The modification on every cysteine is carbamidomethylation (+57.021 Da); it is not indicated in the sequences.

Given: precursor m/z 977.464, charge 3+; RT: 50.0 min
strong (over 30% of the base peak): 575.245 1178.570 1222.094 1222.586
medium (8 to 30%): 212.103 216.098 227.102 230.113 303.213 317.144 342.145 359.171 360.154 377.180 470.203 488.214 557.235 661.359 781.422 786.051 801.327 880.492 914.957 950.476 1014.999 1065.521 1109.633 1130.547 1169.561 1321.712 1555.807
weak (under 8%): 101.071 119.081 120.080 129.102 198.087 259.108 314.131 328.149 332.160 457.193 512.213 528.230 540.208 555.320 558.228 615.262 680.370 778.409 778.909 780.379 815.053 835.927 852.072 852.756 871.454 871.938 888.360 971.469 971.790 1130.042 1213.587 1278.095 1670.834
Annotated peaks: 101.071 imm(Q), 120.080 imm(F), 129.102 y1-H2O, 198.087 int QS-H2O, 212.103 int TQ-H2O, 216.098 int QS, 227.102 int PE, 230.113 int TQ, 259.108 b2, 303.213 y2, 317.144 int TQS, 328.149 int PET, 332.160 a3, 342.145 b3-H2O, 359.171 int FTQ-H2O, 360.154 b3, 377.180 int FTQ, 457.193 int PETE, 470.203 b4-H2O, 488.214 b4, 528.230 int PETEA, 555.320 y9(2+), 557.235 b5-H2O, 575.245 b5, 615.262 int PETEAS, 661.359 y11(2+), 680.370 y5, 778.409 y13(2+), 778.909 y13(2+) isotope, 781.422 y6, 835.927 y14(2+), 880.492 y7, 914.957 y16(2+), 950.476 y17(2+), 971.790 prec-NH3(3+), 1014.999 y18(2+), 1065.521 y19(2+), 1109.633 y9, 1130.042 y20(2+), 1130.547 y20(2+) isotope, 1169.561 y21-H2O(2+), 1178.570 y21(2+), 1222.094 y22(2+), 1222.586 y22(2+) isotope, 1321.712 y11, 1555.807 y13, 1670.834 y14
Ranking:
* (-17.03)-QFTQSPETEASADSFPDTKVTYVDRK [99%]
Modified residues: cyclisation to pyroglutamate on the N-terminus | Elemental formula: C128H192N32O47 | Calculated mass: 2929.3618 Da | Share of listed intensity explained: 86% | Bonds covered: 17 of 25 | Source protein: Synemin (SYNM, O15061) | Location: 649-674 | Measured neutral mass: 2929.370 Da | Order taken from the database: Q1-F2, S11-A12, S14-F15, P16-D17, T18-K19, Y22-D24, R25-K26

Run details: In terms of species, the sample is from Homo sapiens. Deep proteome mapping of normal healthy human ureter tissue. Whole-tissue protein extract was prefractionated by OFFGel isoelectric focusing into 12 fractions, each digested and analysed separately, and the resulting proteome was compared qualitatively with urine, urinary exosome, kidney, bladder and prostate databases. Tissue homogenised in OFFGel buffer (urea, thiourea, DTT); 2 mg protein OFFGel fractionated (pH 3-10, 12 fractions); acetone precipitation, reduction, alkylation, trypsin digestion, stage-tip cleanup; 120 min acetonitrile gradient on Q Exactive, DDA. enzyme=trypsin. Fragmentation | HCD.